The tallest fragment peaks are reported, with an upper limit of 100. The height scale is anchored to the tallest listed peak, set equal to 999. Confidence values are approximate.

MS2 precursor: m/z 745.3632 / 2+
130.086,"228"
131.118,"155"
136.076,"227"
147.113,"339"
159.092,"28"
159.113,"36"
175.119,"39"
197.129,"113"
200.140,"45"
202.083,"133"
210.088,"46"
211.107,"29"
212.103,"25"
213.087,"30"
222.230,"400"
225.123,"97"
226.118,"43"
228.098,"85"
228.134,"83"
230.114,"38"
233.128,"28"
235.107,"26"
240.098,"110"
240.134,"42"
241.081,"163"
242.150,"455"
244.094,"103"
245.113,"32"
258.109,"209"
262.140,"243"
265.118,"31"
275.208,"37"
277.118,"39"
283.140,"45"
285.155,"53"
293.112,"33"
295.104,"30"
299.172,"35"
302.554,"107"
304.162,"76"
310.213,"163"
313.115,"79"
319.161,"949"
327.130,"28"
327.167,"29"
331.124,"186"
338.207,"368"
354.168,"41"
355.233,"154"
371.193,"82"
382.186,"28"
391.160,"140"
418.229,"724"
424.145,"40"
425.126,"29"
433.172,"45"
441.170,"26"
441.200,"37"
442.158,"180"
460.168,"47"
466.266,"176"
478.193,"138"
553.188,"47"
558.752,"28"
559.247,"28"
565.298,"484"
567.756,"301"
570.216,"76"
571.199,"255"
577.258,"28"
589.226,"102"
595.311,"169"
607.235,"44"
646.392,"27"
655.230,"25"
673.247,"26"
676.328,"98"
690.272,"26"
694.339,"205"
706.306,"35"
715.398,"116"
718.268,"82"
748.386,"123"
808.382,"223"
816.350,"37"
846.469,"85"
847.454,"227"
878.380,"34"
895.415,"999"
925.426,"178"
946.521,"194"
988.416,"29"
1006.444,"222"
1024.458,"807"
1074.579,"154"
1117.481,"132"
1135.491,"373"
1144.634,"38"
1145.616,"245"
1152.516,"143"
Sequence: (-17.03)-QLLQESNEFVGDK
Assignment confidence: very high
Formula: C65H100N16O24 | Monoisotopic mass: 1488.7096 Da | Intensity explained: 67% | From protein: Triosephosphate isomerase, cytosolic (KK1_013950, A0A151SUT3) | Organism: Cajanus cajan | Stretches of unproven order: Q1-L2
Interpreted peaks: 130.09 = y1-NH3, 147.11 = y1, 197.13 = a2, 202.08 = int SN, 225.12 = b2, 230.11 = int QE-CO, 240.10 = int QE-H2O, 242.15 = int LQ, 244.09 = int NE, 245.11 = y2-NH3, 258.11 = int QE, 262.14 = y2, 277.12 = int EF, 310.21 = a3, 313.12 = int ESN-H2O, 319.16 = y3, 331.12 = int ESN, 338.21 = b3, 355.23 = int LLQ, 371.19 = int LQE, 391.16 = int NEF, 418.23 = y4, 460.17 = int ESNE, 466.27 = b4, 478.19 = int SNEF, 565.30 = y5, 567.76 = y10-H2O++, 595.31 = b5, 676.33 = y6-H2O, 694.34 = y6, 808.38 = y7, 895.42 = y8, 925.43 = b8, 1006.44 = y9-H2O, 1024.46 = y9, 1135.49 = y10-NH3, 1152.52 = y10

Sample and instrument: The biological material was derived from Cajanus cajan. Sample conditions: material: leaf. Digested with trypsin. Instrument | Q Exactive HF.